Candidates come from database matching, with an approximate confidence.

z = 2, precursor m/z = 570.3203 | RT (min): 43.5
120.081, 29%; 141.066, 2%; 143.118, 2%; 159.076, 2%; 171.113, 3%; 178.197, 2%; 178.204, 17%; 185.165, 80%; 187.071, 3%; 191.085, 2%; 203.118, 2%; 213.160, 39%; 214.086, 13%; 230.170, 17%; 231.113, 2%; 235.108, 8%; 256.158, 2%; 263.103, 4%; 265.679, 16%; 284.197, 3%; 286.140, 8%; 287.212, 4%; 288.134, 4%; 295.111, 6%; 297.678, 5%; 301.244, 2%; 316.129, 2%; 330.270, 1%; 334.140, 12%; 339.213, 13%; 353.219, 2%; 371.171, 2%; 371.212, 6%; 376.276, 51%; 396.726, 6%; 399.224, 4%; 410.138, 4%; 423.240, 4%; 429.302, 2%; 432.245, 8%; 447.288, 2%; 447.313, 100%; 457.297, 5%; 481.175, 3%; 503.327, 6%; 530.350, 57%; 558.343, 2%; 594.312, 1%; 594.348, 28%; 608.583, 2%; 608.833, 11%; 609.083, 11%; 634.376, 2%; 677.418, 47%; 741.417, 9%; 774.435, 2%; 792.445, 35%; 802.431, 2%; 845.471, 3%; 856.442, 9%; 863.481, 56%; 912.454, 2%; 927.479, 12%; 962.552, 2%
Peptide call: LVADFM[Oxidation]AK[TMT6plex] (very strong)
Precursor mass error: +0.1 ppm
Explained intensity: 82%
Fragment annotation:
376.276 → y1
447.313 → y2
594.348 → y3
741.417 → y4
371.212 → y4++
856.442 → y5
927.479 → y6
213.160 → b2
284.197 → b3
399.224 → b4
429.302 → y2-H2O
530.350 → y3-CH4SO
677.418 → y4-CH4SO
339.213 → y4-CH4SO++
792.445 → y5-CH4SO
863.481 → y6-CH4SO
962.552 → y7-CH4SO
185.165 → a2
143.118 → int. VA-CO
159.076 → int. AD-CO
171.113 → int. VA
187.071 → int. AD
235.108 → int. DF-CO
263.103 → int. DF
286.140 → int. VAD
295.111 → int. FM[Oxidation]
334.140 → int. ADF
410.138 → int. DFM[Oxidation]
481.175 → int. ADFM[Oxidation]
120.081 → imm. F
230.170 → intact tag

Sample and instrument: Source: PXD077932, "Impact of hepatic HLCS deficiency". Organism(s): Mus musculus. The digesting enzyme was trypsin. The peptide ions were fragmented by HCD; the mass spectrometer was Orbitrap Fusion Lumos.